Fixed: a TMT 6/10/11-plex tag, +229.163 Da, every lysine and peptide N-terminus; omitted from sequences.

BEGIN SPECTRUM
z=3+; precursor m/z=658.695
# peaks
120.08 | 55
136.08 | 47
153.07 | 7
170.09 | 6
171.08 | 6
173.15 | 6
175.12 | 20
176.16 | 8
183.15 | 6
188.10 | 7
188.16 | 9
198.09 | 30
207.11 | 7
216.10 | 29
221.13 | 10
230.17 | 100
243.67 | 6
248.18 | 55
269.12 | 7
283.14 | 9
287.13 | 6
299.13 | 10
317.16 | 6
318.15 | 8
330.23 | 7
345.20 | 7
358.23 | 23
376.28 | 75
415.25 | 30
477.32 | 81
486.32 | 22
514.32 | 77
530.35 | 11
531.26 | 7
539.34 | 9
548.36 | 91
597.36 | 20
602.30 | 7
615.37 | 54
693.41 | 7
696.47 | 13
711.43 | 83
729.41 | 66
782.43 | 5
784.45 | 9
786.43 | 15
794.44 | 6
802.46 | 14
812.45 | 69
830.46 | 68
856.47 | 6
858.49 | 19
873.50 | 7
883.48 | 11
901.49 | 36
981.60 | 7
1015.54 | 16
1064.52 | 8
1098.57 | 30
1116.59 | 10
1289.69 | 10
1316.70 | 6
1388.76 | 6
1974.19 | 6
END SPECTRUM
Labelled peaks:
230.17  tag ion
548.36  y3
711.43  y4
477.32  y2
376.28  y1
812.45  b6-H2O
830.46  b6
120.08  F immonium
136.08  Y immonium
901.49  b7
1098.57  b9-H2O
198.09  int. TN-H2O
216.10  int. TN
358.23  b1
858.49  y5
1015.54  b8
802.46  a6
530.35  y3-H2O
883.48  b7-H2O
1116.59  b9
693.41  y4-H2O
873.50  a7
330.23  a1
269.12  int. ANT-H2O
188.10  int. TN-CO
287.13  int. ANT
Best hit: QAVTNSANTFYATK
Posterior probability: 99%
Modified residues: only the fixed ones | Monoisotopic mass: 1973.0624 Da | Backbone bonds with an ion: 9 of 13 | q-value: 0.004

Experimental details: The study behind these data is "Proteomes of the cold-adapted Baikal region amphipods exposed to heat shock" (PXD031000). Recorded for this sample: organism: Eulimnogammarus cyaneus; material: whole body; mixed conditions: heat shock (24.6 °C, 24 h), control 6 °C before and after exposition, pooled reference. The protein sample was treated with trypsin for digestion. Run on Q Exactive. Note that fragments of known charge are reported as if singly charged.